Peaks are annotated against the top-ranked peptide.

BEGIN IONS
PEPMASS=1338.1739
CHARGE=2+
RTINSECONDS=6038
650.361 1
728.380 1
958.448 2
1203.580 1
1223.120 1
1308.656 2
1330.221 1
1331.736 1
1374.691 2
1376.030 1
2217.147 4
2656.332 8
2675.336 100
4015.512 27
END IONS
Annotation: [(1374.69, "y13+"), (2217.15, "y20+"), (728.38, "y14-H2O++"), (2675.34, "precursor+")]
Candidates, best first:
- TLEDPWSIM[Oxidation]LVASEQAQLMANLAK, probability 0.55
Observed mass: 2674.333 Da

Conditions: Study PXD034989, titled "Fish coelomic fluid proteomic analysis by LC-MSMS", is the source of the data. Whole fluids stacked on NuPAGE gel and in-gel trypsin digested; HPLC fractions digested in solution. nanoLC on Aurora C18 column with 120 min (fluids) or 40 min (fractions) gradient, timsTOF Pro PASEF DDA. The digestion used trypsin. The instrument used was timsTOF Pro.